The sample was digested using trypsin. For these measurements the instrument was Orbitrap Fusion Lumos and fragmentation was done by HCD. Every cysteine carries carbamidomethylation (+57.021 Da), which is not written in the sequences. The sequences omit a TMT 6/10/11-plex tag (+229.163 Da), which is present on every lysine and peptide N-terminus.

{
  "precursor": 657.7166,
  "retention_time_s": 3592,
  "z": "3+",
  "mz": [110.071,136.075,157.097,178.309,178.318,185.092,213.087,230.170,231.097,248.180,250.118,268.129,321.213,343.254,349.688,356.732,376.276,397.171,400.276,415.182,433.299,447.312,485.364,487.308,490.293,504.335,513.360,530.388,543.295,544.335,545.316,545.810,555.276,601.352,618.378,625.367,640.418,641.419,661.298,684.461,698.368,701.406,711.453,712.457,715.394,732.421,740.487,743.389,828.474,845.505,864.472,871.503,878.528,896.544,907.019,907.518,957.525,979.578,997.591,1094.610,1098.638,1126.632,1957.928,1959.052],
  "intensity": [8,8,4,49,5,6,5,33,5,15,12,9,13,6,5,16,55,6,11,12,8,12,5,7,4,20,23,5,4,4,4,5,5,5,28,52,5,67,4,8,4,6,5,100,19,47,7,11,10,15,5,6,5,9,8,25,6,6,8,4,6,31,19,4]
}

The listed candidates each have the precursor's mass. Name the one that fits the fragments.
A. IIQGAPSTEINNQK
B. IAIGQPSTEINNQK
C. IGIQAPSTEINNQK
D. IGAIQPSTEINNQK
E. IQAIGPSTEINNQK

The peptide is IGIQAPSTEINNQK (C). b and y ions that find a matching peak: 11 for A, 10 for B, 13 for C, 11 for D and 11 for E.

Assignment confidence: 0.99
Matched peaks: 376.28 y1, 504.34 y2, 618.38 y3, 732.42 y4, 845.51 y5, 343.25 b1, 400.28 b2, 513.36 b3, 641.42 b4, 712.46 b5, 896.54 b7, 997.59 b8, 1126.63 b9, 487.31 y2-NH3, 601.35 y3-NH3, 715.39 y4-NH3, 828.47 y5-NH3, 957.53 y6-NH3, 878.53 b7-H2O, 979.58 b8-H2O, 485.36 a3, 684.46 a5, 1098.64 a9, 157.10 internal PS-CO, 185.09 internal PS, 213.09 internal TE-H2O, 231.10 internal TE, 415.18 internal PSTE, 230.17 whole tag